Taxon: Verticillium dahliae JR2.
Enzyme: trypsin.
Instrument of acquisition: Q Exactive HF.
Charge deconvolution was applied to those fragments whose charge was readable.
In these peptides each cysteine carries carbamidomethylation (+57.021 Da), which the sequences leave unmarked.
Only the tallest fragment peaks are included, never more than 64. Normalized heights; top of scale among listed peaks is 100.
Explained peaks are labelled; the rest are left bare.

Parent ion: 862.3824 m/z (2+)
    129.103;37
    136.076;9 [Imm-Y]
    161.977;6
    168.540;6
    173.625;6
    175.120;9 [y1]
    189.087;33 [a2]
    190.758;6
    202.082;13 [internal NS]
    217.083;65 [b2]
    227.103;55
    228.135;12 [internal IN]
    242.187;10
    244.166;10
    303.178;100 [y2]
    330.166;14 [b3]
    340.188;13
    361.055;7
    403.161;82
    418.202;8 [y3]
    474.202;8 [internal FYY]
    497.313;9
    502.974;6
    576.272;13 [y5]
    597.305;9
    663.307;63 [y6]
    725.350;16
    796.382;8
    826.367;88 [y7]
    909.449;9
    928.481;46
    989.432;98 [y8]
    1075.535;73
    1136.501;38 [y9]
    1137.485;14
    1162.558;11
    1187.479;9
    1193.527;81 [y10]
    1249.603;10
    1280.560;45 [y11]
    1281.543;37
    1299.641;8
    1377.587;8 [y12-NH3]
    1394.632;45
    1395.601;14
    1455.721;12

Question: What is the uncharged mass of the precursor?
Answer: 1722.750 Da [(m/z − 1.00728) × 2].

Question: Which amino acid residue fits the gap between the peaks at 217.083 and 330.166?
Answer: Observed 113.083, residue mass 113.084, matched to leucine or isoleucine (L/I).

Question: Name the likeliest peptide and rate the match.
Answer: SEINSGFYYSSADQR
Estimated confidence: near certain

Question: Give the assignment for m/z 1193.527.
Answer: It is y10 at m/z 1193.527: the last 10 residues (GFYYSSADQR), charge 1+.

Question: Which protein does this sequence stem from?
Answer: T-complex protein 1 subunit zeta (BJF96_g4980, A0AA44WM21), residues 242 to 256 (shared; other genes: 1).

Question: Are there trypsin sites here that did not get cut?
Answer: It has none.